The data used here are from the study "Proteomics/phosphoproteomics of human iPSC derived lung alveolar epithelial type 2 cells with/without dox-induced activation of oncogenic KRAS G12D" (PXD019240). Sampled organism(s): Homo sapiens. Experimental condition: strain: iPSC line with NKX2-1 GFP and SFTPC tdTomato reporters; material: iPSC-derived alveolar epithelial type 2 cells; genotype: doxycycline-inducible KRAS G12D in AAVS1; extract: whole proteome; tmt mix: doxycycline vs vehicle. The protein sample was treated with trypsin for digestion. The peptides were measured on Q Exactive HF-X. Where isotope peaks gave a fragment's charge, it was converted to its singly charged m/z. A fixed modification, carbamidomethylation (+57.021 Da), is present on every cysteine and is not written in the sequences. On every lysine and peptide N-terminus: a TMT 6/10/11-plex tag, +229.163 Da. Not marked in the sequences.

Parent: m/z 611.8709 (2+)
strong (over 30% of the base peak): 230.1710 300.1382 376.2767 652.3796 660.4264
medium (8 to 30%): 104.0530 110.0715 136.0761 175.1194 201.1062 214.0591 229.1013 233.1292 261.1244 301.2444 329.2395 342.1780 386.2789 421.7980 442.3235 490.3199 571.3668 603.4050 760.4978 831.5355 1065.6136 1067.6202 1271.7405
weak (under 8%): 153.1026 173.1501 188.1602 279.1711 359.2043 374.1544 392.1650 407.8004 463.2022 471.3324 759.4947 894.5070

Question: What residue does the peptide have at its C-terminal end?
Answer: Arginine (R).

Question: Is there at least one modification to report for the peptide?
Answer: No, nothing to report.

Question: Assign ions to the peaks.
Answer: intact tag 230.1710, y6 652.3796, b3 571.3668, y1 175.1194, b1 329.2395, a1 301.2444, y3-NH3 342.1780, b2 442.3235, y8 894.5070, y3 359.2043

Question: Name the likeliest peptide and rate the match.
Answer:
- VLEPPVPSR, secure

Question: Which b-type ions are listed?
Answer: b1, b2 and b3.

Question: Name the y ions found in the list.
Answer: y1, y3, y6 and y8.

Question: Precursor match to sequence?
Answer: Theory gives m/z 611.8715; the error is then -1.0 ppm.